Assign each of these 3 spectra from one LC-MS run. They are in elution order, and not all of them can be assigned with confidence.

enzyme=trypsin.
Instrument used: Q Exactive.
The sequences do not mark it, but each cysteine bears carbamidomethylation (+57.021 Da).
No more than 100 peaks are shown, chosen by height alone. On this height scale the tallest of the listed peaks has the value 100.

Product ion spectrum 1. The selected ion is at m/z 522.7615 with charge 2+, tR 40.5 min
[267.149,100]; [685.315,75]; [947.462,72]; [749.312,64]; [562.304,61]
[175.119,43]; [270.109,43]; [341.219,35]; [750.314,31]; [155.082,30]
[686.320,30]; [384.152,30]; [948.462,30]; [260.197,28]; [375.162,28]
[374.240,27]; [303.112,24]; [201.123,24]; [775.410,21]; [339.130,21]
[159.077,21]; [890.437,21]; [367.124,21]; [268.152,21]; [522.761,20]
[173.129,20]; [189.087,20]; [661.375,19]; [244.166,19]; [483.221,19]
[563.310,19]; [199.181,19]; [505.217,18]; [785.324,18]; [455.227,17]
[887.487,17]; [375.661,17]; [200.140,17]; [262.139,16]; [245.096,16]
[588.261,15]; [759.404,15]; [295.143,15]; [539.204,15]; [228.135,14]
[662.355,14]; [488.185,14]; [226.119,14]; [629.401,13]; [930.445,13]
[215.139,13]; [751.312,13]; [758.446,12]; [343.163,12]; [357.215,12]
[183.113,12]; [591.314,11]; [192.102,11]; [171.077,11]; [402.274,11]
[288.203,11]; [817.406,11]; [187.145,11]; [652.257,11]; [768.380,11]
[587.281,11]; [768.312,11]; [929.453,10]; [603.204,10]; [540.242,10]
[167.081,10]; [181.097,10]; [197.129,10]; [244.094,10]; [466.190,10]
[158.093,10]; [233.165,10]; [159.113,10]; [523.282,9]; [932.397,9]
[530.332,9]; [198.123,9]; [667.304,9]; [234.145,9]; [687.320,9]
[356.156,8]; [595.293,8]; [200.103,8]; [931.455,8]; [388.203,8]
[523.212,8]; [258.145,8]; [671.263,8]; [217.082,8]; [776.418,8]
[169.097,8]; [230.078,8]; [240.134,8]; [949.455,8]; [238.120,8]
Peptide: PGDNVGMNIK
Confidence: 99%
Runners-up: none close
Modifications: none
Calculated mass: 1043.5070 Da
Share of listed intensity explained: 33%
Bond coverage: 8 of 9
Order taken from the database: I9-K10
Peaks accounted for: 947.462 is y9 | 562.304 is y5 | 270.109 is b3 | 155.082 is b2 | 384.152 is b4 | 948.462 is y9 M+1 | 260.197 is y2 | 374.240 is y3 | 303.112 is internal GMN | 775.410 is y7 | 890.437 is y8 | 367.124 is b4-NH3 | 522.761 is p^2 | 661.375 is y6 | 483.221 is b5 | 563.310 is y5 M+1 | 785.324 is b8 | 455.227 is a5 | 930.445 is y9-NH3 | 357.215 is y3-NH3 | 929.453 is y9-H2O | 540.242 is b6 | 466.190 is b5-NH3 | 356.156 is a4 | 931.455 is y9-NH3 M+1 | 776.418 is y7 M+1

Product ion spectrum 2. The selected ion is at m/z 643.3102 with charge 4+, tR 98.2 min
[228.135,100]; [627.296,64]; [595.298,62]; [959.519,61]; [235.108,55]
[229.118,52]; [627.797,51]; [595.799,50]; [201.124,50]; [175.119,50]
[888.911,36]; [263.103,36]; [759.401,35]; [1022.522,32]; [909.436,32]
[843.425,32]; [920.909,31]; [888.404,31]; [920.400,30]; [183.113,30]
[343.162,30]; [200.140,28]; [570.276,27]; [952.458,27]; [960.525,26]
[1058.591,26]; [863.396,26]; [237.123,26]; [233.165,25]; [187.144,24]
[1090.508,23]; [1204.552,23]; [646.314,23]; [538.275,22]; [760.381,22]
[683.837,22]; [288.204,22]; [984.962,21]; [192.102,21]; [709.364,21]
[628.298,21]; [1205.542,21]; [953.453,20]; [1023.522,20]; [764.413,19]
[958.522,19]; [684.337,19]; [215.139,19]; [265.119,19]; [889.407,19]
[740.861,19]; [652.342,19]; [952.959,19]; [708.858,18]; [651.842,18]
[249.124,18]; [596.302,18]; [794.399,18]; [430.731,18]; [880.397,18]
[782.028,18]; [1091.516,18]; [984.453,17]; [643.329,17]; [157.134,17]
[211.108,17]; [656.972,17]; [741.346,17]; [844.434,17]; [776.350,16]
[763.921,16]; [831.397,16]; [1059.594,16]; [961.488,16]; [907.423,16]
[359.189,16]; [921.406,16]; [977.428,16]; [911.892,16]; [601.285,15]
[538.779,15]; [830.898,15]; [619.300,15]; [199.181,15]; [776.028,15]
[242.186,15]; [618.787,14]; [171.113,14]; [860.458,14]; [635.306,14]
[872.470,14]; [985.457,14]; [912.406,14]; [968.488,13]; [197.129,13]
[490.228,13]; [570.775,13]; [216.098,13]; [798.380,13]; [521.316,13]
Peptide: GGLDFLKDDENINSQPFM(ox)RW(ox)R
Confidence: 55%
Runners-up: GGLDFLKDDENINSQP(ox)FM(ox)RWR [10%]; GGLDFLKDDENINSQP(ox)FMRW(ox)R [5%]; something else [30%]
The peaks do not settle the modification site.
Peaks accounted for (best match): 228.135 is b3 | 627.296 is y9^2 | 595.298 is y9-CH4SO^2 | 627.797 is y9^2 M+1 | 595.799 is y9-CH4SO^2 M+1 | 175.119 is y1 | 888.911 is y14-CH4SO^2 M+1 | 920.909 is y14^2 M+1 | 888.404 is y14-CH4SO^2 | 920.400 is y14^2 | 343.162 is b4 | 200.140 is a3 | 570.276 is y8^2 | 952.458 is y15-CH4SO^2 | 1090.508 is b10 | 1204.552 is b11 | 538.275 is y8-CH4SO^2 | 683.837 is y10^2 | 984.962 is y15^2 M+1 | 709.364 is y11-CH4SO^2 M+1 | 628.298 is y9^2 M+2 | 953.453 is y15-CH4SO^2 M+2 | 684.337 is y10^2 M+1 | 889.407 is y14-CH4SO^2 M+2 | 740.861 is y11^2 | 652.342 is y10-CH4SO^2 M+1 | 952.959 is y15-CH4SO^2 M+1 | 708.858 is y11-CH4SO^2 | 651.842 is y10-CH4SO^2 | 596.302 is y9-CH4SO^2 M+2 | 1091.516 is b10 M+1 | 984.453 is y15^2 | 907.423 is y6-NH3 | 921.406 is y14^2 M+2 | 911.892 is y14-NH3^2 | 538.779 is y8-CH4SO^2 M+1 | 618.787 is y9-NH3^2 | 860.458 is y6-CH4SO | 985.457 is y15^2 M+2 | 490.228 is b5 | 570.775 is y8^2 M+1

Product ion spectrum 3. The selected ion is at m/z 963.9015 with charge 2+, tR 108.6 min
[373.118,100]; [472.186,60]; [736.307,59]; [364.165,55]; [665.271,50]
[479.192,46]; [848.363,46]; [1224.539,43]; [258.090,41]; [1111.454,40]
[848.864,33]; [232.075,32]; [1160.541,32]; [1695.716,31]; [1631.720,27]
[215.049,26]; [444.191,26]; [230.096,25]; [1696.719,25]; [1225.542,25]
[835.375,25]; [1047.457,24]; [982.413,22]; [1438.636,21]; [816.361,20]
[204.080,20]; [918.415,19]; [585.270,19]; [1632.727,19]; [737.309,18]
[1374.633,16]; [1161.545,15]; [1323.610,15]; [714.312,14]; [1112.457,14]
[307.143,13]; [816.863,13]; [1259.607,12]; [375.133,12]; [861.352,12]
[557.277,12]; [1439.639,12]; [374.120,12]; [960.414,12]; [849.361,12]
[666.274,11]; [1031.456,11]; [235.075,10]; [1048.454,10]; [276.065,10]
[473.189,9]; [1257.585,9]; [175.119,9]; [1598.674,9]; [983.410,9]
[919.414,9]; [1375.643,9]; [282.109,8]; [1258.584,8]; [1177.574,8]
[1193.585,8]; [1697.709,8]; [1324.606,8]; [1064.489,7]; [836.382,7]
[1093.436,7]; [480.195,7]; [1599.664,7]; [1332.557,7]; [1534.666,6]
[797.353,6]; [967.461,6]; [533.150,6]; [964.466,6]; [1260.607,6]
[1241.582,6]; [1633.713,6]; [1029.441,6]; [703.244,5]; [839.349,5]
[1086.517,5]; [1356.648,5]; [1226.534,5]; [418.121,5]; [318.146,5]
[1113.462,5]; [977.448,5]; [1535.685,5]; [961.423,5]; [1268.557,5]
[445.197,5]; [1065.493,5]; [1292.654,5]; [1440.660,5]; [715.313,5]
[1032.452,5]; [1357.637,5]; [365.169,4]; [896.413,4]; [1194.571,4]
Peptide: ACPCDVLEM(ox)VAWDGCK
Confidence: 99%
Runners-up: none close
Modifications: oxidation on M9
Calculated mass: 1925.7780 Da
Share of listed intensity explained: 82%
Bond coverage: 13 of 15
Order taken from the database: A1-C2, C15-K16
Peaks accounted for: 373.118 is internal PCD | 472.186 is internal PCDV | 736.307 is y6 | 364.165 is y3 | 665.271 is y5 | 479.192 is y4 | 848.363 is y14^2 | 1224.539 is y10 | 258.090 is internal CP | 1111.454 is y9 | 848.864 is y14^2 M+1 | 232.075 is b2 | 1160.541 is y10-CH4SO | 1695.716 is y14 | 1631.720 is y14-CH4SO | 230.096 is internal CP-CO | 1696.719 is y14 M+1 | 1225.542 is y10 M+1 | 835.375 is y7 | 1047.457 is y9-CH4SO | 982.413 is y8 | 1438.636 is y12 | 816.361 is y14-CH4SO^2 | 204.080 is a2 | 918.415 is y8-CH4SO | 585.270 is internal PCDVL | 1632.727 is y14-CH4SO M+1 | 737.309 is y6 M+1 | 1374.633 is y12-CH4SO | 1161.545 is y10-CH4SO M+1 | 1323.610 is y11 | 714.312 is internal PCDVLE | 1112.457 is y9 M+1 | 307.143 is y2 | 816.863 is y14-CH4SO^2 M+1 | 1259.607 is y11-CH4SO | 375.133 is internal CDV | 1439.639 is y12 M+1 | 374.120 is internal PCD M+1 | 849.361 is y14^2 M+2 | 666.274 is y5 M+1 | 1048.454 is y9-CH4SO M+1 | 276.065 is internal CD | 473.189 is internal PCDV M+1 | 1598.674 is y13 | 983.410 is y8 M+1 | 919.414 is y8-CH4SO M+1 | 1375.643 is y12-CH4SO M+1 | 1697.709 is y14 M+2 | 1324.606 is y11 M+1 | 836.382 is y7 M+1 | 1093.436 is y9-H2O | 480.195 is y4 M+1 | 1599.664 is y13 M+1 | 1534.666 is y13-CH4SO | 533.150 is internal CPCD | 1260.607 is y11-CH4SO M+1 | 839.349 is y14-H2O^2 | 418.121 is internal CPC | 318.146 is internal M(ox)VA | 1113.462 is y9 M+2 | 715.313 is internal PCDVLE M+1 | 365.169 is y3 M+1